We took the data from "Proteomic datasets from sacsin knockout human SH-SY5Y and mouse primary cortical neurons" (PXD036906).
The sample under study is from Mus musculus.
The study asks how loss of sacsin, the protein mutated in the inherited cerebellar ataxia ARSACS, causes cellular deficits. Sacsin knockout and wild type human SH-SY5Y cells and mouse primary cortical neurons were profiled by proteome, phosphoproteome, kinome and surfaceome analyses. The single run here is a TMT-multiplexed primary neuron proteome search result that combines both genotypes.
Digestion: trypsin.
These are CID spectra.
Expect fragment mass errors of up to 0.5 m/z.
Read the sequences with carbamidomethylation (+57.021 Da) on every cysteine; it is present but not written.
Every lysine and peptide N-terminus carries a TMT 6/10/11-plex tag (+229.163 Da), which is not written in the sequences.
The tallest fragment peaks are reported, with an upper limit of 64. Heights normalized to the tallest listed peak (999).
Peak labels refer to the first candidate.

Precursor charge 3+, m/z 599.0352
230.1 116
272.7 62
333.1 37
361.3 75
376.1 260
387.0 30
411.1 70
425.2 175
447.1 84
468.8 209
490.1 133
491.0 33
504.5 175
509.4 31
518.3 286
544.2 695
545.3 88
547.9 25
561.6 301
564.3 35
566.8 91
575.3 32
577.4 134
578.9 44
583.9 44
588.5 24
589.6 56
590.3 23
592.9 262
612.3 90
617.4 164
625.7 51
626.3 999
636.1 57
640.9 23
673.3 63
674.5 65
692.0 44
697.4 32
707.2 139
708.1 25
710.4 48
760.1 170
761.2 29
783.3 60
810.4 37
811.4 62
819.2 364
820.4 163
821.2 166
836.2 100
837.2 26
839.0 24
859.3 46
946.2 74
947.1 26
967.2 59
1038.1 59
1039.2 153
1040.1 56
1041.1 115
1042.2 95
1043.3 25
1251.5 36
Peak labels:
m/z 376.1: y1 +K
m/z 447.1: y2 +A
m/z 544.2: y3 +P
m/z 272.7: y3++
m/z 673.3: y4 +E
m/z 760.1: y5 +S
m/z 859.3: y6 +V
m/z 425.2: b3++ +KYV
m/z 468.8: b4++ +S
m/z 518.3: b5++ +V
m/z 561.6: b6++ +S
m/z 1251.5: b7 +E
m/z 626.3: b7++
m/z 710.4: b9++ +PA
m/z 617.4: b7-H2O++
m/z 592.9: prec-H2O+++
m/z 545.3: y3 isotope
m/z 761.2: y5 isotope
What it could be:
1. KYVSVSEPAK (prob. 0.99)
Explained intensity: 54%
Cleavages seen: 7 of 9
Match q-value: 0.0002
Organism: Mus musculus
Observed mass: 1794.084 Da
Order not fixed by the main ion series: K1-V3